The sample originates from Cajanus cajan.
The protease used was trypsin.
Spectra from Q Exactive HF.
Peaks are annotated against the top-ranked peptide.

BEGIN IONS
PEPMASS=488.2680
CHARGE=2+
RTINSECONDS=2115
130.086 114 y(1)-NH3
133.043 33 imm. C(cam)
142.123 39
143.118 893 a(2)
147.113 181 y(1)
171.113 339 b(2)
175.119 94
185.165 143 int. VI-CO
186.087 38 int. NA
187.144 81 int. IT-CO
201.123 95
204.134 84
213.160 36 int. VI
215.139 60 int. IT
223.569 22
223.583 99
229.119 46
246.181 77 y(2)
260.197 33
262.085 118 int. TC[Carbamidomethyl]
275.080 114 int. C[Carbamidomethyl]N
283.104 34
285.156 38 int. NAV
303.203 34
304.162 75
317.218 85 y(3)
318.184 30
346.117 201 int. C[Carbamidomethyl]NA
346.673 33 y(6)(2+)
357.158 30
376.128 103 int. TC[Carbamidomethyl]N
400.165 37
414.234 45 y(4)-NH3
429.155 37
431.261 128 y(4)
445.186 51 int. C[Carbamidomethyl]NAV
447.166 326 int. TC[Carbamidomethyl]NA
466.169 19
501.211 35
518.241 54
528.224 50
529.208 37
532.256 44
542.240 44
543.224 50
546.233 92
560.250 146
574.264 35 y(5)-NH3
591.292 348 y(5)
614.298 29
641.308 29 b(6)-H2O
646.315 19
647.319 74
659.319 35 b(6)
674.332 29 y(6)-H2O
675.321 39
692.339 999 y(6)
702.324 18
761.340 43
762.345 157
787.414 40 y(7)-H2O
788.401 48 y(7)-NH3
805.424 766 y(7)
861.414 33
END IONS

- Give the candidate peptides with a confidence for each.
  - AVITC[Carbamidomethyl]NAVK	0.99

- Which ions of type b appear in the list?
  b2 and b6.

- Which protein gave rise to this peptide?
  acetate--CoA ligase (KK1_043678, A0A151QY83), residues 282 to 290.